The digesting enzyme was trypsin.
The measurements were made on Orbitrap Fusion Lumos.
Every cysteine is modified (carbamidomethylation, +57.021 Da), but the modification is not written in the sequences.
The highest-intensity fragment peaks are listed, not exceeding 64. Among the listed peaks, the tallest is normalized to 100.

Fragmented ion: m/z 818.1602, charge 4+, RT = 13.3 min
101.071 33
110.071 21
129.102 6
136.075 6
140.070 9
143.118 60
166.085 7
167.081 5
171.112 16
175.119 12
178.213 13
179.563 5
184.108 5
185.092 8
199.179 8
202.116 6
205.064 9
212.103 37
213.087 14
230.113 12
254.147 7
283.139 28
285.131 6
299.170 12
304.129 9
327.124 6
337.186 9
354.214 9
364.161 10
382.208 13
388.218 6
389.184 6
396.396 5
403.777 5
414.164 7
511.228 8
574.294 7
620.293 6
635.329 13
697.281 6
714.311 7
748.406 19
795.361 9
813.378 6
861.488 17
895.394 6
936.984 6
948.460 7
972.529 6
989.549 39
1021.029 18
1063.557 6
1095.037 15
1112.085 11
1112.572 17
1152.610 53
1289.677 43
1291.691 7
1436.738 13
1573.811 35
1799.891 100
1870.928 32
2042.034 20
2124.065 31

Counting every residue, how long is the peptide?
29 amino acid residues.

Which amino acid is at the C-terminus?
Arginine, symbol R.

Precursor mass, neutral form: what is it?
Using (m/z − 1.00728) × 4, the mass is 3268.612 Da.

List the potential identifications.
1) GIQTSDPNAVVM[Oxidation]GLAPEHFHYQILNQAFR (prob. 0.99)

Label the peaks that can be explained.
Q immonium = 101.071; H immonium = 110.071; Y immonium = 136.075; a2 = 143.118; b2 = 171.112; y1 = 175.119; int. PN-CO = 184.108; int. DP-CO = 185.092; int. QT-CO = 202.116; int. M[Oxidation]G = 205.064; int. PN = 212.103; int. DP = 213.087; int. QT = 230.113; int. PNA = 283.139; int. HF = 285.131; b3 = 299.170; int. VM[Oxidation]G = 304.129; int. PEH = 364.161; b4-H2O = 382.208; int. M[Oxidation]GLA = 389.184; int. SDPN = 414.164; int. PEHF = 511.228; y5 = 635.329; y6 = 748.406; b8-H2O = 795.361; b8 = 813.378; y7 = 861.488; y8-NH3 = 972.529; y8 = 989.549; y17 2+ = 1021.029; y9 = 1152.610; y10 = 1289.677; y11 = 1436.738; y12 = 1573.811; y14 = 1799.891; y15 = 1870.928; y18-CH4SO = 2124.065